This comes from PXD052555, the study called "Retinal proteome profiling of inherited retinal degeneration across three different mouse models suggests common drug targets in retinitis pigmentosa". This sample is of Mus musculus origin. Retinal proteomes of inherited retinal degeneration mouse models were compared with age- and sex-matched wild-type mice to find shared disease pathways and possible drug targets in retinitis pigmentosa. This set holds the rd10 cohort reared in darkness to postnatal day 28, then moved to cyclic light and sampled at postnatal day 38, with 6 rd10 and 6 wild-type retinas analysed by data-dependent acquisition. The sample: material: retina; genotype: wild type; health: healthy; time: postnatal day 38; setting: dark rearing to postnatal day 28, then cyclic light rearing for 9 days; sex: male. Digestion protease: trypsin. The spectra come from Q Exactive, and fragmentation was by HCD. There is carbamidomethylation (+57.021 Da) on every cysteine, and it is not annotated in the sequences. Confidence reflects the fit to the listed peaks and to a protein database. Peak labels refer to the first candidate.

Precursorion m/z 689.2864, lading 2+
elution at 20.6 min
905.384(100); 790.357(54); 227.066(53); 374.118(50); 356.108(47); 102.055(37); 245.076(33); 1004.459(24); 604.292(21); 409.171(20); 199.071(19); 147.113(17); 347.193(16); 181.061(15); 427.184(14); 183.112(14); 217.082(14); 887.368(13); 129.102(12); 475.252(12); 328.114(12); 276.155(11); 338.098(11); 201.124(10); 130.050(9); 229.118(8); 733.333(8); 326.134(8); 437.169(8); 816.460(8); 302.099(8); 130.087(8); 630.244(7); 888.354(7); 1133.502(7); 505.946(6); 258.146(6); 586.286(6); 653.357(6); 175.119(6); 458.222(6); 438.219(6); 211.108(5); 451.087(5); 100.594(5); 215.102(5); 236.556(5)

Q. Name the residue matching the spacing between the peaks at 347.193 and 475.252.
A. The distance between the peaks is 128.059, which fits the residue mass of glutamine (Q), 128.059.

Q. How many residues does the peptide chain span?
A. 12 amino acid residues.

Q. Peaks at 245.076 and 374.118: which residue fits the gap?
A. Difference 129.042, in line with glutamate (E) (residue mass 129.043).

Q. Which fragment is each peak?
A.
| m/z | ion |
|---|---|
| 147.113 | y1 +K |
| 276.155 | y2 +E |
| 347.193 | y3 +A |
| 475.252 | y4 +Q |
| 604.292 | y5 +E |
| 733.333 | y6 +E |
| 790.357 | y7 +G |
| 905.384 | y8 +D |
| 1004.459 | y9 +V |
| 1133.502 | y10 +E |
| 245.076 | b2 +ED |
| 374.118 | b3 +E |
| 129.102 | y1-18 |
| 130.087 | y1-17 |
| 258.146 | y2-18 |
| 458.222 | y4-17 |
| 586.286 | y5-18 |
| 887.368 | y8-18 |
| 888.354 | y8-17 |
| 227.066 | b2-18 |
| 356.108 | b3-18 |
| 102.055 | a1 |
| 217.082 | a2 |
| 201.124 | int(EV-28) |
| 211.108 | int(EV-18) |
| 215.102 | int(VD) |
| 229.118 | int(EV) |
| 302.099 | int(DGE) |

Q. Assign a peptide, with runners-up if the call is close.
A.
1. EDEVDGEEQAEK [99%]

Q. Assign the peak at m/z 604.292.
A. m/z 604.292 is identified as y5, representing the last 5 residues (EQAEK), charge 1+.

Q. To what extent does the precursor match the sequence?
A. Error +0.2 ppm vs. calculated m/z 689.2863.